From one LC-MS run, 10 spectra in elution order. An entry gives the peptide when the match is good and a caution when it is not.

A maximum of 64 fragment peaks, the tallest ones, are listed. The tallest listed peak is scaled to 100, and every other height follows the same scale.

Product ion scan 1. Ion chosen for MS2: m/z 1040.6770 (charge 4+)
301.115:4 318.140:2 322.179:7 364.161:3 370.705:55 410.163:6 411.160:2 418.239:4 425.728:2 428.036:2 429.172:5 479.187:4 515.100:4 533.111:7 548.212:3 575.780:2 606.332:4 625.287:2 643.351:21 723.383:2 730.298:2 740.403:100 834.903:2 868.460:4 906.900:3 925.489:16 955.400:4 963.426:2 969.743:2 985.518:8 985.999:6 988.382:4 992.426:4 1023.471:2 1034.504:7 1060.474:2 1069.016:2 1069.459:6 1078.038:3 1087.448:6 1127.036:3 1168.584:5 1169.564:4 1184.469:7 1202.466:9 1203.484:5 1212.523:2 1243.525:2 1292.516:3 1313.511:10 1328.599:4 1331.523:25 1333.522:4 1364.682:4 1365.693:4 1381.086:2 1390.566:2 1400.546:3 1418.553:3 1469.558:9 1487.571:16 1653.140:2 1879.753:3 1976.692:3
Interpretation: EEVDEDRDVDESS[+79.9663]PQDS[+79.9663]PPSRVS[+79.9663]PVQDGQPPQTAAR [70%] or EEVDEDRDVDESS[+79.9663]PQDS[+79.9663]PPS[+79.9663]RVSPVQDGQPPQTAAR [15%]
Same sequence; the site is what is uncertain.
Ions assigned (top candidate): int(QDG) (301.12), y6(2+) (322.18), y7(2+) (370.71), y4 (418.24), y8-18(2+) (425.73), int(QDGQ) (429.17), y11-18(2+) (575.78), y6 (643.35), y7-17 (723.38), y7 (740.40), y8 (868.46), y9 (925.49), y19-98(2+) (985.52), b8 (988.38), y10-17 (1023.47), y19(2+) (1034.50), y20-98(2+) (1069.02), b9 (1087.45), b10-18 (1184.47), b10 (1202.47), b11-18 (1313.51), b11 (1331.52), y13 (1364.68), y13 iso1 (1365.69), a12 (1390.57), b12-18 (1400.55), b12 (1418.55), b13-98 (1487.57)

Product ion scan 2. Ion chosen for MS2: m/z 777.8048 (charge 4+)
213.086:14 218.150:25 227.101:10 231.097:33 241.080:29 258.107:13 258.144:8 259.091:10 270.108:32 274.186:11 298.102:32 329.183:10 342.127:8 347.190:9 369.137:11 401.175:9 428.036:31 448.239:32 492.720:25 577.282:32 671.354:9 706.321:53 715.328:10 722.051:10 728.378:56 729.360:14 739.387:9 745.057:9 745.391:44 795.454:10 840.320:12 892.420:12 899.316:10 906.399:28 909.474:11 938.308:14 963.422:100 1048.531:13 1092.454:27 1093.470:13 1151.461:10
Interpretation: EGSS[+79.9663]EKEEGEQEEGETEAEGEAEETEAK as its M+1 isotope [45%] or EGS[+79.9663]SEKEEGEQEEGETEAEGEAEETEAK as its M+1 isotope [40%]
Same sequence; the site is what is uncertain.
Protein: Neurofilament medium polypeptide (NEFM, F6XT64)
Ions assigned (top candidate): y2 (218.15), int(AEG) (258.11), y3-18 (329.18), y3 (347.19), y4 (448.24), y5 (577.28), y6 (706.32), b16-18(2+) (899.32), y8 (906.40), b8-18 (938.31), y9 (963.42), y10 (1092.45)

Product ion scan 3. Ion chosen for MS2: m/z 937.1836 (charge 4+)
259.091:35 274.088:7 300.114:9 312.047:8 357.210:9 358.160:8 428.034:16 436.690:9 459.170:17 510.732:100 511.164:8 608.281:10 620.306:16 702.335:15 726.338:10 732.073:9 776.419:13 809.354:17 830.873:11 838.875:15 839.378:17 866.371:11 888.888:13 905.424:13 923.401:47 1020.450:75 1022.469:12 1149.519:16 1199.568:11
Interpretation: ETPQGELRPEVAEDEVPRS[+79.9663]PVAEEPGGGGSSSSEAK as its M+1 isotope [40%] or ET[+79.9663]PQGELRPEVAEDEVPRSPVAEEPGGGGSSSSEAK as its M+1 isotope [20%]
Same sequence; the site is what is uncertain.
Ions assigned (top candidate): int(EE) (259.09), y12(2+) (510.73), y6 (608.28), y9 (809.35), y10 (866.37), y11 (923.40), y12 (1020.45), y13 (1149.52)

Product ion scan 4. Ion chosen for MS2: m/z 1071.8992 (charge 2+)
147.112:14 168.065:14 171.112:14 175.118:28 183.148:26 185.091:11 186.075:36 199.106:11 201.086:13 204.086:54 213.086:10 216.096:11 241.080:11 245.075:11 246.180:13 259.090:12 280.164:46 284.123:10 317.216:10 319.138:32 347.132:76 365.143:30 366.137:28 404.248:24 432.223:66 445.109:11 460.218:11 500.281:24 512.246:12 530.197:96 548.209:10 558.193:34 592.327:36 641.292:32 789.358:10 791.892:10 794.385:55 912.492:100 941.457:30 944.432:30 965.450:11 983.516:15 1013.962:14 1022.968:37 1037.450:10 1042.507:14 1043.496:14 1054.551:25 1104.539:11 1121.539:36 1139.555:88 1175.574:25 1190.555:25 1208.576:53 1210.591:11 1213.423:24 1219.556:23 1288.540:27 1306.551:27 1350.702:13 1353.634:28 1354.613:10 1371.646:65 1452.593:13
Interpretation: ES[+79.9663]S[+79.9663]PLYS[+79.9663]PTFSDSTSAVK [98%]
Mods: phosphorylation on S2, phosphorylation on S3 and phosphorylation on S7
Chemical formula: C83H130N19O41P3
Bond coverage: 10 of 17
Stretches of unproven order: E1-Y6, S11-D12, S13-T14
Ions assigned: y1 (147.11), y2 (246.18), y3 (317.22), y4 (404.25), y6 (592.33), y8 (794.39), y9 (941.46), y10 (1042.51), y11-18 (1121.54), y11 (1139.56), y12-98 (1208.58), y12-18 (1288.54), y12 (1306.55), y13-98 (1371.65), y13-17 (1452.59)

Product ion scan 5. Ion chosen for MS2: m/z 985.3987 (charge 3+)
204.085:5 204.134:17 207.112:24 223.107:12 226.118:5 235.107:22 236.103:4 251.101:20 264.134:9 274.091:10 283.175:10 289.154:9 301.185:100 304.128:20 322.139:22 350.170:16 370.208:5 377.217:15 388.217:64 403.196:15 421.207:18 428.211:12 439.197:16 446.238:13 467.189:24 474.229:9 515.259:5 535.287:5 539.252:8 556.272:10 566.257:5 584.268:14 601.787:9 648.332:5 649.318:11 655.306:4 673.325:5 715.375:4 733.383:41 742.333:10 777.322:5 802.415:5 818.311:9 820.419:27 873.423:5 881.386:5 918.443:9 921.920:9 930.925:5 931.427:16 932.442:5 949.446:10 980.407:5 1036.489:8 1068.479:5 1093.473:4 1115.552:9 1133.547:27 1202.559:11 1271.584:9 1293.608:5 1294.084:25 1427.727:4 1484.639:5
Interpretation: AYSYVASS[+79.9663]SPPLS[+79.9663]PSS[+79.9663]PSESPTFSPGK [80%] or AYSYVASS[+79.9663]SPPLSPS[+79.9663]S[+79.9663]PSESPTFSPGK [5%] or AYSYVASSS[+79.9663]PPLS[+79.9663]PS[+79.9663]SPSESPTFSPGK [5%]
Same sequence; the site is what is uncertain.
Ions assigned (top candidate): y2 (204.13), a2 (207.11), int(YS-28) (223.11), b2 (235.11), int(YS) (251.10), y3-18 (283.18), y3 (301.19), b3-18 (304.13), b3 (322.14), int(SYV) (350.17), y4-18 (370.21), y4 (388.22), int(SYVA) (421.21), b4-18 (467.19), y5 (535.29), a5 (556.27), b5-18 (566.26), b5 (584.27), y12-98(2+) (601.79), b6 (655.31), y7-18 (715.38), y7 (733.38), b7 (742.33), y15-98(2+) (777.32), y8 (820.42), y18-98(2+) (930.93), y10 (1036.49), y11 (1133.55), y12-98 (1202.56)

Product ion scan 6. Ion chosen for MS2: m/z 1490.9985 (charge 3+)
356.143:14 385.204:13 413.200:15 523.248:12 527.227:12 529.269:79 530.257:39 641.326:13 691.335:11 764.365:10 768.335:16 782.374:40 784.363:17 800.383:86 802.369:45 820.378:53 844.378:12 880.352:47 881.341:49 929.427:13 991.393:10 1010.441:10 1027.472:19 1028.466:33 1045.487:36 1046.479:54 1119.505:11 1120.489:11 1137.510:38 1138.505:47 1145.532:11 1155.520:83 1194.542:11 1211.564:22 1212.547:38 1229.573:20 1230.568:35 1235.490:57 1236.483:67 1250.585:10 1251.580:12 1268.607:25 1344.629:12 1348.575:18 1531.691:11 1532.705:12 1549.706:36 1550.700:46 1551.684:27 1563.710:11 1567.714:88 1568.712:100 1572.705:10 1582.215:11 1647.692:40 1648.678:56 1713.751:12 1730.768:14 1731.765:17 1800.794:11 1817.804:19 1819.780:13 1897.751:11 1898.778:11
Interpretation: EFQTGKEPQPSPPAQET[+79.9663]GYSTLAQSYPSDLPEEPSSPQER as its M+1 isotope [35%] or EFQTGKEPQPSPPAQETGYS[+79.9663]TLAQSYPSDLPEEPSSPQER as its M+1 isotope [30%] or EFQTGKEPQPSPPAQETGYST[+79.9663]LAQSYPSDLPEEPSSPQER as its M+1 isotope [15%] or EFQTGKEPQPS[+79.9663]PPAQETGYSTLAQSYPSDLPEEPSSPQER as its M+1 isotope [5%]
Same sequence; the site is what is uncertain.
Ions assigned (top candidate): int(PEE) (356.14), int(PSDL) (413.20), b9(2+) (523.25), y4 (529.27), b6 (691.34), y7-18 (782.37), y14(2+) (784.36), y7 (800.38), b7-18 (802.37), b7 (820.38), y8 (929.43), b9-18 (1027.47), b9-17 (1028.47), b9 (1045.49), y10-18 (1137.51), y10-17 (1138.51), y10 (1155.52), b11-18 (1211.56), b11-17 (1212.55), b11 (1229.57), b11 iso1 (1230.57), y11-18 (1250.59), y11-17 (1251.58), y11 (1268.61), y14-18 (1549.71), y14-17 (1550.70), y14 (1567.71), y14 iso1 (1568.71), y15-17 (1713.75), y15 (1730.77), y15 iso1 (1731.77), y16-17 (1800.79), y16 (1817.80)

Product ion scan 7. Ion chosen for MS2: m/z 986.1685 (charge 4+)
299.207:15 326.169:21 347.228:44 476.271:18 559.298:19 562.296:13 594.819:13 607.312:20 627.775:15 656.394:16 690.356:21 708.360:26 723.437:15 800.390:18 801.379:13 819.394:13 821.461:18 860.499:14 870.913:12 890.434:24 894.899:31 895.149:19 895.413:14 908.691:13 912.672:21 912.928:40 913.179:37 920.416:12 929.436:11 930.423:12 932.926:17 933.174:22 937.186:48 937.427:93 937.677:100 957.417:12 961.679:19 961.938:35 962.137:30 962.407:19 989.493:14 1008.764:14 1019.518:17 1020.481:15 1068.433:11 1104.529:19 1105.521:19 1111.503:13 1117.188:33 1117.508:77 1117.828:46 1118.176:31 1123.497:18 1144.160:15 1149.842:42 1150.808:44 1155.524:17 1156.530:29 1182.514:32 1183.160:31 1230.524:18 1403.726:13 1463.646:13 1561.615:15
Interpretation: VAKPDLVHQEAVDKEES[+79.9663]YES[+79.9663]SGEHES[+79.9663]LTMESLK [20%] or VAKPDLVHQEAVDKEESYES[+79.9663]S[+79.9663]GEHES[+79.9663]LTMESLK [15%] or VAKPDLVHQEAVDKEES[+79.9663]YESS[+79.9663]GEHES[+79.9663]LTMESLK [15%] or VAKPDLVHQEAVDKEES[+79.9663]Y[+79.9663]ESSGEHES[+79.9663]LTMESLK [10%]
Same sequence; the site is what is uncertain.
Ions assigned (top candidate): b3 (299.21), y3 (347.23), y4 (476.27), b10(2+) (559.30), b11(2+) (594.82), y5 (607.31), y10(2+) (627.78), y6-18 (690.36), y6 (708.36), b7 (723.44), b8 (860.50), precursor-98(4+) (961.68), precursor-98(4+) iso1 (961.94), y9-98 (1019.52)

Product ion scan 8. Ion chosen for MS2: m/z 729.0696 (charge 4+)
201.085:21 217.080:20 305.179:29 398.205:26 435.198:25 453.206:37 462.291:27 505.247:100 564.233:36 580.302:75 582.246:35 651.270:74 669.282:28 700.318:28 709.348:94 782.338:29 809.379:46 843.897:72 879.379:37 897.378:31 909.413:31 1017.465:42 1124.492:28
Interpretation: ESVHESIDT[+79.9663]MSPMHKN[+0.9840]GDKEFQTGK [80%] or ESVHESIDTMS[+79.9663]PMHKNGDKEFQTGK as its M+1 isotope [10%]
Ions assigned (top candidate): b2 (217.08), y3 (305.18), b4-18 (435.20), b4 (453.21), y9(2+) (505.25), b5-18 (564.23), y5 (580.30), b5 (582.25), b6-18 (651.27), b6 (669.28), y6 (709.35), y14(2+) (809.38), y15-18(2+) (843.90), b8-18 (879.38), b8 (897.38), y16-18(2+) (909.41)

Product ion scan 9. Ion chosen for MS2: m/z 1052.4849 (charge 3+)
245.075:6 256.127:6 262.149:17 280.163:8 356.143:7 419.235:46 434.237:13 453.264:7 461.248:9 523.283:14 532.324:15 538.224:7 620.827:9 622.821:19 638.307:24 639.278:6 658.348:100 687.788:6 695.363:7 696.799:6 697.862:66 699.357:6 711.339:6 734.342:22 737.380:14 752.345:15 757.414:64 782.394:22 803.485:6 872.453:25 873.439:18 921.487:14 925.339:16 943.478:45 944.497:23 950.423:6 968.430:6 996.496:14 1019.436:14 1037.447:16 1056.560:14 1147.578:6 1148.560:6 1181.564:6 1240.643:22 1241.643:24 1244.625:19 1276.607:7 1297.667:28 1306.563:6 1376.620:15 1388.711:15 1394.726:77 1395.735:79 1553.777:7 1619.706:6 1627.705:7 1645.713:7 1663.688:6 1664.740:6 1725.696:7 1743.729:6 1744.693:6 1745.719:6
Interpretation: EN[+0.9840]GHVTISESPEELGT[+79.9663]PGPSLADVPGLESR [90%]
Mods: deamidation on N2 and phosphorylation on T16
Chemical formula: C130H208N35O54P
Bond coverage: 12 of 29
Stretches of unproven order: E1-N2, G3-V5, T6-I7, S8-E9, S10-T16, P19-S20, A22-D23, P25-E28, S29-R30
Ions assigned: b2 (245.08), y2 (262.15), int(PEE) (356.14), int(PGPSLA) (523.28), b5 (538.22), y12(2+) (620.83), y6 (658.35), b13-18(2+) (696.80), y14(2+) (697.86), b7-18 (734.34), b7 (752.35), y7 (757.41), y9 (943.48), b9-18 (950.42), b9 (968.43), b10-18 (1037.45), y10 (1056.56), y12 (1240.64), y12 iso1 (1241.64), y13 (1297.67), y14 (1394.73), y14 iso1 (1395.74), b16-17 (1744.69)

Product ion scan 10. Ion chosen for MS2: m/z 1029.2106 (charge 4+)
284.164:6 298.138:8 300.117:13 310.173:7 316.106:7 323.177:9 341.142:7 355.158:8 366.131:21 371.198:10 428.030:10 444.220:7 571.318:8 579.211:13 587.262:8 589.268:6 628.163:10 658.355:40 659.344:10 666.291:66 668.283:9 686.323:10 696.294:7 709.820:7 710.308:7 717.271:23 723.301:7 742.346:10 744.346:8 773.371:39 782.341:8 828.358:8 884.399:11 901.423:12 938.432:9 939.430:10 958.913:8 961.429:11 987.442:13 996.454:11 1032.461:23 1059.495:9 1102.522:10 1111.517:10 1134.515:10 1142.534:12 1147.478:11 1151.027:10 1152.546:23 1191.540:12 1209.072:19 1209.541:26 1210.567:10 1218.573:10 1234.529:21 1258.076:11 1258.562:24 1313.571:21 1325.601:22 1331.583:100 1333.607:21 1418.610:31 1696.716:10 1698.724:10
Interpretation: QS[+79.9663]PDHPTVGAGVLHITENGPTEVDYSPSDMQDSSLSHK as its M+1 isotope [60%] or QSPDHPT[+79.9663]VGAGVLHITEN[+0.9840]GPTEVDYSPSDMQDSSLSHK [15%] or QSPDHPT[+79.9663]VGAGVLHITENGPTEVDYSPSDMQDSSLSHK as its M+1 isotope [5%]
Ions assigned (top candidate): y2 (284.16), int(PSD) (300.12), y3 (371.20), y5 (571.32), b5-17 (628.16), y6 (658.36), y12(2+) (666.29), y13(2+) (709.82), y7 (773.37), y14-18(2+) (782.34), y8-17 (884.40), y8 (901.42), b18-17(2+) (958.91), b19-17(2+) (987.44), y9 (1032.46), y21(2+) (1147.48), b22-17(2+) (1151.03), b23(2+) (1209.07), y11 (1234.53), b24-17(2+) (1258.08), y12-18 (1313.57), y12 (1331.58), y13 (1418.61), y15 (1696.72)

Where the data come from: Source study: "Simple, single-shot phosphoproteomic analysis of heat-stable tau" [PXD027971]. The study covers Macaca mulatta and Rattus norvegicus. The proteins were cleaved with trypsin. Mass spectrometer: Q Exactive.